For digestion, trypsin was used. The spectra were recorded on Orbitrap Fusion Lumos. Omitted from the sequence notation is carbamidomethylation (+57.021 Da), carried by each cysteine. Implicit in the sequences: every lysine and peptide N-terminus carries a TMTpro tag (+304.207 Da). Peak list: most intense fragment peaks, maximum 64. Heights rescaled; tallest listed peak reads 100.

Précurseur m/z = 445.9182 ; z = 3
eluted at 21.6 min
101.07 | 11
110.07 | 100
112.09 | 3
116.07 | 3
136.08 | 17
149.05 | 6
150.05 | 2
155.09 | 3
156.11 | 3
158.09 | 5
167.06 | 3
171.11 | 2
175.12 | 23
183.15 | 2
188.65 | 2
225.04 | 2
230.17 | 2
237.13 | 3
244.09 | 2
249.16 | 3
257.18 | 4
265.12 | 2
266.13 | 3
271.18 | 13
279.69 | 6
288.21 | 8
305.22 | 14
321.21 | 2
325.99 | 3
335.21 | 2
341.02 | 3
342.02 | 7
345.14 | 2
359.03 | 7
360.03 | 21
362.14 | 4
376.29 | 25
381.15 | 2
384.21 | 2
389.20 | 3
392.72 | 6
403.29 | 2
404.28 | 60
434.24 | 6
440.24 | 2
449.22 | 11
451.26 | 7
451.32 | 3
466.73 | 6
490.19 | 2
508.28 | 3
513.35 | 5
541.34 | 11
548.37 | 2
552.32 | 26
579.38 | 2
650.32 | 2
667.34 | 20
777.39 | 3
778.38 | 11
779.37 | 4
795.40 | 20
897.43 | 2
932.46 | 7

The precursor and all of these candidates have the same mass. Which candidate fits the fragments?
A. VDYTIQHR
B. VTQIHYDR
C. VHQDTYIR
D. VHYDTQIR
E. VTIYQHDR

C (VHQDTYIR).

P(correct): 0.99
Fragment annotation: 101.07: imm. Q | 110.07: imm. H | 112.09: imm. R-NH3 | 136.08: imm. Y | 158.09: y1-NH3 | 175.12: y1 | 237.13: int. TY-CO | 244.09: int. QD | 265.12: int. TY | 266.13: int. HQ | 271.18: b2++ | 288.21: y2 | 305.22: whole tag | 335.21: b3++ | 345.14: int. QDT | 376.29: a1 | 381.15: int. HQD | 384.21: b4-NH3++ | 389.20: y6-H2O++ | 392.72: b4++ | 404.28: b1 | 434.24: y3-NH3 | 440.24: prec-NH3+++ | 466.73: y7++ | 513.35: a2 | 541.34: b2 | 552.32: y4 | 650.32: y5-NH3 | 667.34: y5 | 777.39: y6-H2O | 778.38: y6-NH3 | 795.40: y6 | 932.46: y7